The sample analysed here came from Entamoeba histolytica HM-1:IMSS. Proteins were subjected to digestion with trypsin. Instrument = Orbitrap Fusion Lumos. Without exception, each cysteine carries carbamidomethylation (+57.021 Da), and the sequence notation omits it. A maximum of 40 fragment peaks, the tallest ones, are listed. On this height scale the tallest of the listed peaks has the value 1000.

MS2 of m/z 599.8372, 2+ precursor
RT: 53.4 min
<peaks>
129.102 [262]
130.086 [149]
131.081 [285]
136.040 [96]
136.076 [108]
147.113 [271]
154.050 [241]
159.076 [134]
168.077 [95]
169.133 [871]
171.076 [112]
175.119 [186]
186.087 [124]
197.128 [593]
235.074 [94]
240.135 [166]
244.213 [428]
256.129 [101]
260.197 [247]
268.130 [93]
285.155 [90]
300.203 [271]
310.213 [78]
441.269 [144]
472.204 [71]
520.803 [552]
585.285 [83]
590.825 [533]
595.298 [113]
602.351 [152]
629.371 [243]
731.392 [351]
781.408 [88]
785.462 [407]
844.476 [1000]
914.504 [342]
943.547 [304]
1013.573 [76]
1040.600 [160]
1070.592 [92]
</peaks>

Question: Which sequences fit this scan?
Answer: SAPVIENVEIK
Assignment confidence: confident

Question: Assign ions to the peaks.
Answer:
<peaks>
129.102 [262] y1-H2O+
130.086 [149] y1-NH3+
131.081 [285] a2+
136.040 [96] ?
136.076 [108] ?
147.113 [271] y1+
154.050 [241] ?
159.076 [134] b2+
168.077 [95] ?
169.133 [871] int(PV-CO)
171.076 [112] ?
175.119 [186] ?
186.087 [124] ?
197.128 [593] int(PV)
235.074 [94] ?
240.135 [166] ?
244.213 [428] ?
256.129 [101] b3+
260.197 [247] y2+
268.130 [93] ?
285.155 [90] ?
300.203 [271] ?
310.213 [78] int(PVI)
441.269 [144] ?
472.204 [71] int(ENVE)
520.803 [552] y9++
585.285 [83] ?
590.825 [533] ?
595.298 [113] ?
602.351 [152] y5+
629.371 [243] ?
731.392 [351] y6+
781.408 [88] ?
785.462 [407] ?
844.476 [1000] y7+
914.504 [342] ?
943.547 [304] y8+
1013.573 [76] ?
1040.600 [160] y9+
1070.592 [92] ?
</peaks>
Further peaks fit a co-eluting peptide: QGVEGVNNLIR (2+), giving 175.119 y1+ | 186.087 b2+ | 285.155 b3+ | 629.371 y5+ | 785.462 y7+ | 914.504 y8+ | 1013.573 y9+ | 1070.592 y10+